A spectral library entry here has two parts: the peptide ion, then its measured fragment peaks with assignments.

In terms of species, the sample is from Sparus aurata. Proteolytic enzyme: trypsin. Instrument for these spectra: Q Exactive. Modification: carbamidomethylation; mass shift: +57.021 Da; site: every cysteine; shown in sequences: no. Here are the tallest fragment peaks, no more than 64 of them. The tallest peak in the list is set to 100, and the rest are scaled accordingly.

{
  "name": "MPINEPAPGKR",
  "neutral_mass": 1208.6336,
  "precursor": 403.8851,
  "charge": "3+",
  "peakList": {"84.045": [13, "imm. E-18"],"84.081": [23, "imm. K-17"],"86.097": [56, "imm. L/I"],"87.056": [5, "imm. N"],"88.040": 3,"98.060": 7,"101.071": 3,"102.055": [10, "imm. E"],"104.053": [51, "imm. M"],"110.071": 12,"116.071": 3,"120.081": 9,"129.102": 26,"130.086": 10,"131.081": 9,"136.075": 4,"141.102": [8, "int(PA-28)"],"143.118": 4,"147.112": 15,"155.081": [3, "int(PG)"],"159.076": 4,"169.097": [6, "int(PA)"],"175.119": [29, "y1"],"181.097": 3,"183.112": 3,"183.149": [30, "int(PI-28)"],"186.124": [5, "int(GK)"],"190.053": 9,"201.105": [4, "a2"],"211.144": [11, "int(PI)"],"215.139": 5,"216.098": [4, "int(NE-28)"],"226.082": [4, "int(NE-18)"],"228.134": [5, "int(IN)"],"229.147": [24, "y4^2"],"244.092": [10, "int(NE)"],"246.181": 4,"283.176": [3, "int(PGK)"],"288.202": 4,"299.692": 7,"303.213": [3, "y2"],"313.193": [7, "y6^2"],"325.187": [12, "int(PIN)"],"342.184": [6, "b3"],"360.204": [4, "y10^3"],"360.234": [17, "y3"],"426.233": 3,"440.259": [10, "y4-17"],"454.229": [33, "int(PINE)"],"456.226": [5, "b4"],"457.287": [100, "y4"],"489.278": 6,"528.324": [6, "y5"],"537.266": 3,"557.274": [5, "a5"],"564.279": 3,"568.241": [3, "b5-17"],"585.269": [39, "b5"],"618.319": 12,"625.376": [44, "y6"],"629.326": 5,"693.321": 4,"754.425": [5, "y7"],"868.461": [18, "y8"]}
}
Assignment confidence: 99%

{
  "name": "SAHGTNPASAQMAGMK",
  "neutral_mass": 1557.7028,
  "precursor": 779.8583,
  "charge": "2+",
  "peakList": {"110.072": [78, "imm. H"],"110.441": 8,"110.561": 12,"129.102": [20, "y1-18"],"130.086": [12, "y1-17"],"144.407": 13,"144.477": 9,"147.113": [37, "y1"],"166.860": 8,"173.137": 9,"195.087": [20, "int(HG)"],"214.386": 9,"216.662": 9,"240.806": 9,"253.704": 9,"260.105": [13, "int(QM)"],"278.124": [33, "b3-18"],"296.135": [57, "b3"],"335.174": [19, "y3"],"353.156": [14, "b4"],"360.090": 9,"373.207": 13,"378.708": 9,"381.120": 9,"406.212": [13, "y4"],"410.177": [15, "int(HGTN)"],"436.193": [16, "b5-18"],"454.205": [17, "b5"],"537.253": [18, "y5"],"550.237": [16, "b6-18"],"568.248": [39, "b6"],"615.013": 9,"664.743": 11,"665.310": 12,"691.818": [30, "y14-18^2"],"700.824": [68, "y14^2"],"715.393": 13,"736.346": [28, "b8"],"770.851": [15, "precursor-18^2"],"786.232": 14,"823.380": [21, "b9"],"991.466": [100, "y10"],"1105.519": [22, "y11"],"1206.559": [14, "y12"],"1245.570": [17, "y13-18"],"1263.582": [38, "y13"]}
}
Assignment confidence: 99%